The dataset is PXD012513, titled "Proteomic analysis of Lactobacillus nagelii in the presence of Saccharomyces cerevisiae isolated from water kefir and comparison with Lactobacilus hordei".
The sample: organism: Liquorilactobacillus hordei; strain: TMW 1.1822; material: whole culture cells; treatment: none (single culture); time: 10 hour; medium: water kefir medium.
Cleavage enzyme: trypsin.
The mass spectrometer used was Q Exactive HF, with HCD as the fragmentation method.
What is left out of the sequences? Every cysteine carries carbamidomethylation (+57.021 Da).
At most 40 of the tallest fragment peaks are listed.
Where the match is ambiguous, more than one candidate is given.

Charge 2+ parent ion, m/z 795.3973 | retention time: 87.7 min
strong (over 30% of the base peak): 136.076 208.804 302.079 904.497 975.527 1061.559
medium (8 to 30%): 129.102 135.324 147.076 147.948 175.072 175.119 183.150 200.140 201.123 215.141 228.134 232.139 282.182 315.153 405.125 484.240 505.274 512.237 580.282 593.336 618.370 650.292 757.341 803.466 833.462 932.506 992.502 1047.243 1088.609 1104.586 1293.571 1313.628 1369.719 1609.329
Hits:
#1 SSDDPLAASQIMNLK (99%)
Formula: C66H112N18O25S | Calculated monoisotopic mass: 1588.7767 Da | Explained intensity: 33% | Protein: Flagellar hook-associated protein 3 (BSQ49_10840, A0A3S6QWM9) | Residues: 39-53 | Taxon: Liquorilactobacillus hordei | Observed mass: 1588.780 Da
Fragment ions: 505.274 is y4+, 618.370 is y5+, 833.462 is y7+, 904.497 is y8+, 975.527 is y9+, 1088.609 is y10+, 593.336 is y11++, 175.072 is b2+, 405.125 is b4+, 757.341 is b8+, 129.102 is y1-H2O+, 147.076 is a2+, 282.182 is int(PLA)